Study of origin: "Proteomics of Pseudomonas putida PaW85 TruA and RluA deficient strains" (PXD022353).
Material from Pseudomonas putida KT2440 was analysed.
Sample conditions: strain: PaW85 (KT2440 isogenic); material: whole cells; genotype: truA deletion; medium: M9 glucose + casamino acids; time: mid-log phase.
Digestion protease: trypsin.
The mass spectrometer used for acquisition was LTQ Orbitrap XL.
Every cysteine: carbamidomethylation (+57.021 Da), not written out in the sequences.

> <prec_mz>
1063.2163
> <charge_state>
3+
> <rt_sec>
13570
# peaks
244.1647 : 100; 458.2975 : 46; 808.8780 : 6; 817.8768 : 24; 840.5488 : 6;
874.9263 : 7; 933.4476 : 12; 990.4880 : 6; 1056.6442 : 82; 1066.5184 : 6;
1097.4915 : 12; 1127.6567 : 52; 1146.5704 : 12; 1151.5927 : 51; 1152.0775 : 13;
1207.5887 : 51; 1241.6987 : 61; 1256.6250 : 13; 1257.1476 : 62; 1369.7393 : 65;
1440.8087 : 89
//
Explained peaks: 244.1647 = y2; 458.2975 = y4; 840.5488 = y8; 1056.6442 = y10; 1127.6567 = y11; 1241.6987 = y12; 1440.8087 = y14; 933.4476 = b9; 990.4880 = b10; 817.8768 = b16²⁺; 1066.5184 = b21²⁺; 808.8780 = b16-H2O²⁺
Best match: AKFM[Oxidation]GPEGVGNDSISQIAQNASEGLLVTLPK
Match confidence: good
Mods: oxidation on M4 | Calculated mass: 3186.6231 Da | Error: +1.3 ppm | Matched intensity: 63% | Bond coverage: 10 of 30 | Protein: Branched-chain amino acids ABC transporter-periplasmic leucine binding subunit (livK, Q88NR4) | Position in protein: 243-273 | Precursor neutral mass: 3186.627 Da